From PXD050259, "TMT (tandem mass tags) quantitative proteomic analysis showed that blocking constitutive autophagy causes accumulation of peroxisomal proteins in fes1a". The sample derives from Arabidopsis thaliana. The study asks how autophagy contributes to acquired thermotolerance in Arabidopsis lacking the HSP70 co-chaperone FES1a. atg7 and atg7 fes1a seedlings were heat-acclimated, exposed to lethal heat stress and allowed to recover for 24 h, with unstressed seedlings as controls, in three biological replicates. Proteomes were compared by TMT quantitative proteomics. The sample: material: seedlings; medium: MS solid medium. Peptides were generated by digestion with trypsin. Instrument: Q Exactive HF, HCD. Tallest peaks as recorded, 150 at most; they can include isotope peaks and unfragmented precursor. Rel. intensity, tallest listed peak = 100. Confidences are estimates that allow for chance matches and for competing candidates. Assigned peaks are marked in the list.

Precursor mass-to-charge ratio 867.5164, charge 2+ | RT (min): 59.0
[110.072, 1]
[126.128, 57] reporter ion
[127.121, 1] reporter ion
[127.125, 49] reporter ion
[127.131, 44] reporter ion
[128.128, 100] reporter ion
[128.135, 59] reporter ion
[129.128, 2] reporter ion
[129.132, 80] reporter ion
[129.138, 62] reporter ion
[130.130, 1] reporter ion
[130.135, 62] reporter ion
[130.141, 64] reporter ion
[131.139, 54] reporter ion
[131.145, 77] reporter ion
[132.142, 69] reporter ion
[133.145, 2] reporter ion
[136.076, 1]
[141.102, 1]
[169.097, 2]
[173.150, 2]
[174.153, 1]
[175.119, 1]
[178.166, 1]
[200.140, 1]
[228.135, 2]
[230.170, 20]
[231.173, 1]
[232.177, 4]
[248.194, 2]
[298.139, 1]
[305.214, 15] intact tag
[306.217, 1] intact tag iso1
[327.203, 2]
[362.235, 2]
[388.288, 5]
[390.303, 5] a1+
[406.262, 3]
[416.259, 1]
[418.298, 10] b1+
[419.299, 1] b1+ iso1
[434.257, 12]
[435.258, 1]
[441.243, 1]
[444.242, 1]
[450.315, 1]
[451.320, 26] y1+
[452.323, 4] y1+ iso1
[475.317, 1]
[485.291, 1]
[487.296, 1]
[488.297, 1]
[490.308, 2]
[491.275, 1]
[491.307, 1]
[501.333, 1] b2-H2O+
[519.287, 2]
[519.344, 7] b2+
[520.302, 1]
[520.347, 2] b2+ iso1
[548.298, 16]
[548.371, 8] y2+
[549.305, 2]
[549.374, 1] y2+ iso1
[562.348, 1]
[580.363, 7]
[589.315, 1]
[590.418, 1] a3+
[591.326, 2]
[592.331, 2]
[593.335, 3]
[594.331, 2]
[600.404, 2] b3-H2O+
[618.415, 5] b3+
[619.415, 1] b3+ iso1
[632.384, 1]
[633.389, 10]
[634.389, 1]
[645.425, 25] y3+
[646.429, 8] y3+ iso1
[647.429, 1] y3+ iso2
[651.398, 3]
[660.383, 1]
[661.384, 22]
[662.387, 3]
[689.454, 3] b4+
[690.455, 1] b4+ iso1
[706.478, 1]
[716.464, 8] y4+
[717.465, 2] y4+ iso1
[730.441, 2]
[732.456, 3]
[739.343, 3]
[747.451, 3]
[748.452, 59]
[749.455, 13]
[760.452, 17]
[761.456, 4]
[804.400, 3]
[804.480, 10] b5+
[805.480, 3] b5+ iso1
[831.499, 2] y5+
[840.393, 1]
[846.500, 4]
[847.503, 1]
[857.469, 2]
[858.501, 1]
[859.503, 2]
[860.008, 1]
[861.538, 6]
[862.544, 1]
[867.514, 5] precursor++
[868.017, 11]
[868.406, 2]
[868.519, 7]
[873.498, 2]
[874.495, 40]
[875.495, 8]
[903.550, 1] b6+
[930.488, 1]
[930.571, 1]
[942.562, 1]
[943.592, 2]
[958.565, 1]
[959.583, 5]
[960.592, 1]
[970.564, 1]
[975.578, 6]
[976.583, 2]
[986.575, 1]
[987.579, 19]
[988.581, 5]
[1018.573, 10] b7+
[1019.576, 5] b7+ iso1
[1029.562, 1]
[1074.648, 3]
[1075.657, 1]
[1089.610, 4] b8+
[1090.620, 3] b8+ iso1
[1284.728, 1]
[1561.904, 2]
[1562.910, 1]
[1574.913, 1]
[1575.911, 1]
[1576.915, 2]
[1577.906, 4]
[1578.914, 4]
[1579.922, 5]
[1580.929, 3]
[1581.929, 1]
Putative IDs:
  (tmtpro)-LTVADVDAPPK(tmtpro) 99%
Theoretical neutral mass: 1733.0220 Da | Intensity explained: 69% | Neutral mass: 1733.018 Da | Residues the ladder does not order: none